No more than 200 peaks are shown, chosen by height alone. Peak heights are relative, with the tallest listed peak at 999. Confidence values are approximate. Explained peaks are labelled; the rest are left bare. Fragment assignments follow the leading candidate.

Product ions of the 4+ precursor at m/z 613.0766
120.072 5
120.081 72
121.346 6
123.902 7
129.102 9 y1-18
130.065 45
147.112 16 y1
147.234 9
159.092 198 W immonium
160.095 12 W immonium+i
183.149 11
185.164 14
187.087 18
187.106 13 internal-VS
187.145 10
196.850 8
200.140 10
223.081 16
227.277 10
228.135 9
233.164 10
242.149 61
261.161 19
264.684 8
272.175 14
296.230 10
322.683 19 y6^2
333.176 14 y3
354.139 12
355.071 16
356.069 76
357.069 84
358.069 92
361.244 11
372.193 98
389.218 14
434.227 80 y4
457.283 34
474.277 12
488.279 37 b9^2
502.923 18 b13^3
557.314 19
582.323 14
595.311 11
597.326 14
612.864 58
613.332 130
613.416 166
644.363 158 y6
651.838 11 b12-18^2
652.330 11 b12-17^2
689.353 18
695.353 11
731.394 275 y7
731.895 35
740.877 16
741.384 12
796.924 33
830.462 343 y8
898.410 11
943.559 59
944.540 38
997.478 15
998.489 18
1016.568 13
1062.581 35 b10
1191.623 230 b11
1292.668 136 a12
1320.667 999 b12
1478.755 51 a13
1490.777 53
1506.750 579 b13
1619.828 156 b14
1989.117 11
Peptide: RARPQPTPASEEWLVSPITGEK
How sure: high
Mods: none; Matched intensity: 68%; Cleavages seen: 11 of 21; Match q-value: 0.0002; Order not shown by the fragments: R1-A9, P17-I18, G20-E21

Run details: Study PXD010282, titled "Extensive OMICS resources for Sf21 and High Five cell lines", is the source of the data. The study covers Spodoptera frugiperda and Trichoplusia ni. Recorded for this sample: strain: High Five; material: cells; extract: tryptic peptides, high pH reversed-phase prefractionated; method: MaxQuant Andromeda peak list, HCD FTMS. Protein digestion was performed with trypsin. Fragment peaks have been charge-reduced to 1+ wherever their charge could be determined.